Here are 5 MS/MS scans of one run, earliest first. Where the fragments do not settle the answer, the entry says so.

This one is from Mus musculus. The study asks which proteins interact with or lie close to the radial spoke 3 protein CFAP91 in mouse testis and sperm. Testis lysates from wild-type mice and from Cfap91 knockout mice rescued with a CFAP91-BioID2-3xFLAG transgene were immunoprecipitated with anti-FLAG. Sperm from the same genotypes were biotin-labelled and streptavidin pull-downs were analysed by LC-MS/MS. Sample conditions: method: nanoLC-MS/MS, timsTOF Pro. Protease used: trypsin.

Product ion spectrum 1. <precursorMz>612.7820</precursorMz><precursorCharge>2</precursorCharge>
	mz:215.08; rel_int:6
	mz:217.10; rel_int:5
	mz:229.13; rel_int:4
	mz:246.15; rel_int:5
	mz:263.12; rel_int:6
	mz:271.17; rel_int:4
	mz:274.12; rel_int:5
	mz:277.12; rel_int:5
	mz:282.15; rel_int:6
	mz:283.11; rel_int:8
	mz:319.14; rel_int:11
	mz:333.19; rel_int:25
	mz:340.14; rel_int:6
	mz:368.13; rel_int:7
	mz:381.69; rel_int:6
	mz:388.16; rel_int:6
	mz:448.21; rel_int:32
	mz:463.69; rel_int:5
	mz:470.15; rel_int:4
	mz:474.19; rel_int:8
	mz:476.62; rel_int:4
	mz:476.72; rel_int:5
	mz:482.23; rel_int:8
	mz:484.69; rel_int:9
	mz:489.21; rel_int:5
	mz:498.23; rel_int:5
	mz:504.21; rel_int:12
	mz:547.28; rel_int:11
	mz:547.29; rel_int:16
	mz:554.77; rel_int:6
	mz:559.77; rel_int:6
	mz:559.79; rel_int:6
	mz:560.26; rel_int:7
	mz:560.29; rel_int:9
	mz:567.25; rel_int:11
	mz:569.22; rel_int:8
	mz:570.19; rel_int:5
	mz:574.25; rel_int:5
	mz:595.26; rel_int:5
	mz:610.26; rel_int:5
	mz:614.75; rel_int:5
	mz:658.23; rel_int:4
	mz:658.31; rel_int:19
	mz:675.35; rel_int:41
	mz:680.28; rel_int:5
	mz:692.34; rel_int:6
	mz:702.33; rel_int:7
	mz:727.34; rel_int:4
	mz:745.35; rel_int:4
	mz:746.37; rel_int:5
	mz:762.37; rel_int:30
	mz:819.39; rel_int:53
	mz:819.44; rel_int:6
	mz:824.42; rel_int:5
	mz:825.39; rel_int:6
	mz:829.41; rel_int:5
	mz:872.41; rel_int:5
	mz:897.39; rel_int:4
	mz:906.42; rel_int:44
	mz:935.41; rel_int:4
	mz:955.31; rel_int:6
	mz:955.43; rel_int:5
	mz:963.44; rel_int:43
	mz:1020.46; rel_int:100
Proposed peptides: no reliable match
Neutral mass: 1223.549 Da

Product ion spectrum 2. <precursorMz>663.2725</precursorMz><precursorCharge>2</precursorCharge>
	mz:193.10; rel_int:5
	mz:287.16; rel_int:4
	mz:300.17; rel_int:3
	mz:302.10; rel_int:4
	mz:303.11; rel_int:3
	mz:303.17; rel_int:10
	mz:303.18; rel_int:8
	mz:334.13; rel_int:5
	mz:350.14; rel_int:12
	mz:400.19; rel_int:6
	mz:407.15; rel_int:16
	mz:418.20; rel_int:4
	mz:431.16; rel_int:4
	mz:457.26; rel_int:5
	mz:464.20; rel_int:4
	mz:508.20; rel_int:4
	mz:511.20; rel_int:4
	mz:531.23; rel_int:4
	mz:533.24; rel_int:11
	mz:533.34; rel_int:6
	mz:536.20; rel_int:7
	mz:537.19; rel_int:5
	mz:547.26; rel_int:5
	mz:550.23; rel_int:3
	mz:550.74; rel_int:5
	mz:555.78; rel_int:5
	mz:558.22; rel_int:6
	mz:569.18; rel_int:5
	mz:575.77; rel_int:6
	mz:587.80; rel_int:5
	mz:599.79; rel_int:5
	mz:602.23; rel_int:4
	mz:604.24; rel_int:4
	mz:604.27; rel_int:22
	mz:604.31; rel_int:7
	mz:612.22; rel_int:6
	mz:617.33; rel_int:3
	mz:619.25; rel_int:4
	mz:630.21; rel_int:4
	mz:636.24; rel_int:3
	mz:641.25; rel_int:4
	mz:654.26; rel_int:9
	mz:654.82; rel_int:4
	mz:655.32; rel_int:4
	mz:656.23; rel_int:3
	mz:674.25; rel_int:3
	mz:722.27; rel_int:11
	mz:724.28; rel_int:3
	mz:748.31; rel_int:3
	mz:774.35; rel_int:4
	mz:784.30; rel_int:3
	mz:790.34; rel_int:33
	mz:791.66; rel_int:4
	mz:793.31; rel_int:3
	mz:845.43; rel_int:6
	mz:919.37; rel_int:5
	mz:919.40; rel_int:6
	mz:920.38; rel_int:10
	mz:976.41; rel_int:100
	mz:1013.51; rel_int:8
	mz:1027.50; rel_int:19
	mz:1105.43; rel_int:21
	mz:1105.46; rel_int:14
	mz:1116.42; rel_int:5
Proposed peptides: {"[Carbamidomethyl]-YEGEWADDQR": 0.85}
Modified residues: carbamidomethylation on the N-terminus | Chemical formula: C56H76N16O22 | Neutral mass: 1324.530 Da | Order not shown by the fragments: Q9-R10
Peak labels: 303.18 [y2+]; 418.20 [y3+]; 533.24 [y4+]; 604.27 [y5+]; 790.34 [y6+]; 919.40 [y7+]; 976.41 [y8+]; 1105.46 [y9+]; 350.14 [b2+]; 407.15 [b3+]; 536.20 [b4+]; 722.27 [b5+]; 793.31 [b6+]; 400.19 [y3-H2O+]; 193.10 [a1+]; 508.20 [a4+]; 654.26 [precursor-H2O++]

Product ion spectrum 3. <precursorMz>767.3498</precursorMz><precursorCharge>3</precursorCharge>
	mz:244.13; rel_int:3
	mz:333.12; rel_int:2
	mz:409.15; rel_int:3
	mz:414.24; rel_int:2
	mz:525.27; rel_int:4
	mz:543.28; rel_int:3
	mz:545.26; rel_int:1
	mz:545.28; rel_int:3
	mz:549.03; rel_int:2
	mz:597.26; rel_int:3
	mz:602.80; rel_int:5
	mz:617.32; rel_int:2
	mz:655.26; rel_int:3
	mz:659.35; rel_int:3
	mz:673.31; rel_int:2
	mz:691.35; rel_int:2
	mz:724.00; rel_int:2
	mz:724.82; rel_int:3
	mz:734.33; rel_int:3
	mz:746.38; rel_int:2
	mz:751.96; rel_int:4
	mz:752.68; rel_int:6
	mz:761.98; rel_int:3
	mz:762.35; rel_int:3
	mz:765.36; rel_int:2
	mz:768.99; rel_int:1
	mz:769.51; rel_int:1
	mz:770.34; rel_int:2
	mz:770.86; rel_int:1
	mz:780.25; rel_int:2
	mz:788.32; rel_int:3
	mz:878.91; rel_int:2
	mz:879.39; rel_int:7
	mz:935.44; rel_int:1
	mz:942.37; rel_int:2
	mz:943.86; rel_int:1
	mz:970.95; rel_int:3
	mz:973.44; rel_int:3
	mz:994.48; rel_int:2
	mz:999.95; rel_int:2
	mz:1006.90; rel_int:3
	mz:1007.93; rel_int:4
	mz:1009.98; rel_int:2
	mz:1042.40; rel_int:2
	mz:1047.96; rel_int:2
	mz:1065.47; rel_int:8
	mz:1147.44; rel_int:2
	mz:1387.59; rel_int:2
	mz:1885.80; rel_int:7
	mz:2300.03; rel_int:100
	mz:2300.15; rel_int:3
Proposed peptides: {"[Carbamidomethyl]-LDKEFYEDDDRAEAEEIR": 0.40}
Neutral mass: 2299.028 Da
Peak labels: 617.32 [y5+]; 746.38 [y6+]; 879.39 [y14++]; 1007.93 [y16++]; 1065.47 [y17++]; 414.24 [b3+]; 543.28 [b4+]; 1006.90 [b16++]; 525.27 [b4-H2O+]; 673.31 [b5-NH3+]; 655.26 [b10-H2O++]; 2300.03 [precursor+]

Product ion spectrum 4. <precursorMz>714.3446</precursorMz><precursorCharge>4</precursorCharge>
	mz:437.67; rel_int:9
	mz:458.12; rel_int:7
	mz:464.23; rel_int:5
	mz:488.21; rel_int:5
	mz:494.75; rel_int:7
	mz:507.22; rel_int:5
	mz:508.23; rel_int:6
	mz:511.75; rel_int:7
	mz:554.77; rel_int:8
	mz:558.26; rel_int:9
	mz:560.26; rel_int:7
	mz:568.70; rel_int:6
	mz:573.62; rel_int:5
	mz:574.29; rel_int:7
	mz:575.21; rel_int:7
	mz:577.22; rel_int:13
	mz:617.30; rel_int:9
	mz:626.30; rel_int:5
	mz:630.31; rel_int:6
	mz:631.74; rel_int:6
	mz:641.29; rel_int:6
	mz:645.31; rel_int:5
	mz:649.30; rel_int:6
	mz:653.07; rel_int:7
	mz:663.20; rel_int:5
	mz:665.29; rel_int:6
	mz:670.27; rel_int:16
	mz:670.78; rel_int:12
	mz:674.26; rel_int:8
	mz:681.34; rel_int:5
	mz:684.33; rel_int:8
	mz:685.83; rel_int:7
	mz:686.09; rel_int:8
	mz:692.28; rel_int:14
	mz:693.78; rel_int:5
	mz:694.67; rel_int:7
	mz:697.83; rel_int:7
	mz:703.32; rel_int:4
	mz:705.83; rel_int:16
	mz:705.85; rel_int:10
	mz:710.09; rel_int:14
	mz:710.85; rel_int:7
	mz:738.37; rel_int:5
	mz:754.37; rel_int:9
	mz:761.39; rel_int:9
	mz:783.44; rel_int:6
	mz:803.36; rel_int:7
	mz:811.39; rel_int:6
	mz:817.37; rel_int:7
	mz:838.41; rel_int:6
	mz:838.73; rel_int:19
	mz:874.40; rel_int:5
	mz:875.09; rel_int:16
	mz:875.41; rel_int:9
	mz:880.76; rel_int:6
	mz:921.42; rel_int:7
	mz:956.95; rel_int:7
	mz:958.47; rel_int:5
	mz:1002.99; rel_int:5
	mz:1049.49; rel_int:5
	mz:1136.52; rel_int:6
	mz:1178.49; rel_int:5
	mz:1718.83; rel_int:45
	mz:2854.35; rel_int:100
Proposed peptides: {"NTQYHLQGH[Carbamidomethyl]PNIISC[Carbamidomethyl]LC[Carbamidomethyl]VSEDRR": 0.20, "[Carbamidomethyl]-NTQYHLQGHPNIISC[Carbamidomethyl]LC[Carbamidomethyl]VSEDRR": 0.10, "NTQYH[Carbamidomethyl]LQGHPNIISC[Carbamidomethyl]LC[Carbamidomethyl]VSEDRR": 0.05}
Neutral mass: 2853.349 Da
Peak labels (top candidate): 761.39 [y6+]; 921.42 [y7+]; 641.29 [y10++]; 697.83 [y11++]; 754.37 [y12++]; 811.39 [y13++]; 1718.83 [y14+]; 573.62 [y14+++]; 956.95 [y15++]; 1049.49 [y17++]; 685.83 [y22++++]; 507.22 [b4+]; 1136.52 [b9+]; 617.30 [b10++]; 645.31 [b16+++]; 558.26 [y4-NH3+]; 560.26 [b9-NH3++]; 958.47 [b16-H2O++]; 710.09 [precursor-NH3++++]; 2854.35 [precursor+]; 488.21 [SEDR internal]

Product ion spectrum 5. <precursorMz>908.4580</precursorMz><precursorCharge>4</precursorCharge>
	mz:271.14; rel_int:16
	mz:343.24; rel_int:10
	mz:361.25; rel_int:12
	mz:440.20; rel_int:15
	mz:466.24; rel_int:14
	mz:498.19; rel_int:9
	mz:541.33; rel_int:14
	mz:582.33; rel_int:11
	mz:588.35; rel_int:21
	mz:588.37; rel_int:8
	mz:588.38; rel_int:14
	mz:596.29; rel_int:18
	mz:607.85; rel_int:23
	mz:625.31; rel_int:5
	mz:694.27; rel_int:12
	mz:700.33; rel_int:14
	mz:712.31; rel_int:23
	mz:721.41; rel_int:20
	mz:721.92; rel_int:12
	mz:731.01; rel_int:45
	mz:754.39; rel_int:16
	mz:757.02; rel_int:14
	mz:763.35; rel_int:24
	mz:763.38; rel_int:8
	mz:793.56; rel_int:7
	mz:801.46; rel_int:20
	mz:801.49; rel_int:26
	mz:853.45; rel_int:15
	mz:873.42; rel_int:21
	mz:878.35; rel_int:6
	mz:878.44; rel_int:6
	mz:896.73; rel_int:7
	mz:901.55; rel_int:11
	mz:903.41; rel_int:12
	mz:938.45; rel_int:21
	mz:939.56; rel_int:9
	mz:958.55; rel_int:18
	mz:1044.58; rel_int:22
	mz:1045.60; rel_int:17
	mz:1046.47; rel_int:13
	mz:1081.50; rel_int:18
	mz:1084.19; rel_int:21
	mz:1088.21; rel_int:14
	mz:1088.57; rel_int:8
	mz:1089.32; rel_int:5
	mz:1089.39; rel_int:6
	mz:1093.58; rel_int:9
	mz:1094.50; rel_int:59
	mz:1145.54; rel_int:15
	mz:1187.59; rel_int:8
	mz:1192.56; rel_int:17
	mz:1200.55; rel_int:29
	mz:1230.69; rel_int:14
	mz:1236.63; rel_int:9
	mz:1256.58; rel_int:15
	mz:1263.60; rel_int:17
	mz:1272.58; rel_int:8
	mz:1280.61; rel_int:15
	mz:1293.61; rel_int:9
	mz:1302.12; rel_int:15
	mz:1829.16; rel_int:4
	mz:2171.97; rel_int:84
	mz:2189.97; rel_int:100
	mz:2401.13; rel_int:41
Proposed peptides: {"LGVNPTSC[Carbamidomethyl]HGWVLGEHGDSSVPIWSGVN[Deamidated]VAGVTLK": 0.35}
Neutral mass: 3629.803 Da
Peak labels: 361.25 [y3+]; 588.37 [y6+]; 901.55 [y9+]; 958.55 [y10+]; 1045.60 [y11+]; 721.41 [y14++]; 582.33 [b6+]; 2189.97 [b21+]; 1200.55 [b23++]; 1293.61 [b24++]; 343.24 [y3-H2O+]; 2171.97 [b21-H2O+]; 271.14 [GVN internal]